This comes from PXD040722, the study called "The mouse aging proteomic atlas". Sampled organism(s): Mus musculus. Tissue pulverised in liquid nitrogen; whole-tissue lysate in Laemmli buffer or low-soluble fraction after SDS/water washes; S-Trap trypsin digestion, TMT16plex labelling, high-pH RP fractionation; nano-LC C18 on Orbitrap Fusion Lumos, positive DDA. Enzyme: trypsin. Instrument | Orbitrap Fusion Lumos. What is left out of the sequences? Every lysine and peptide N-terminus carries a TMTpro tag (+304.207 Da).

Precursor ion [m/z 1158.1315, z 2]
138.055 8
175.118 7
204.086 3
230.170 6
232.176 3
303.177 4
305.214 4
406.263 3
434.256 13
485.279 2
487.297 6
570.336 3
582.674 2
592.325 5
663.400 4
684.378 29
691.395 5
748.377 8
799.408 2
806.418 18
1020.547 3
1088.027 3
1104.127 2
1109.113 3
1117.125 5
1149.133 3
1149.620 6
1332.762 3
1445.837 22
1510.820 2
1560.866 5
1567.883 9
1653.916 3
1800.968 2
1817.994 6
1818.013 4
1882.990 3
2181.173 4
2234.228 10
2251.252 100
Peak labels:
175.118,y1
303.177,y2
487.297,y4
748.377,y6
434.256,b1
592.325,b3
691.395,b4
806.418,b5
1020.547,b7
1567.883,b9
570.336,y5-CH4SO
684.378,y6-CH4SO
799.408,y7-CH4SO
1445.837,y10-CH4SO
1560.866,y11-CH4SO
1817.994,y14-CH4SO
406.263,a1
663.400,a4
1149.133,p-H2O++
1149.620,p-NH3++
305.214,cleaved tag
Match: ETGVDLTKDNM(ox)ALQR
Match confidence: 99%
PTMs: oxidation on M11; Calculated mass: 2314.2448 Da; Precursor mass error: +1.6 ppm; Explained intensity: 49%; Backbone bonds with an ion: 9 of 14; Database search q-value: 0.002; From protein: Stress-70 protein, mitochondrial (Hspa9, P38647); Position in protein: 293-307; Species: Mus musculus; Precursor neutral mass: 2314.248 Da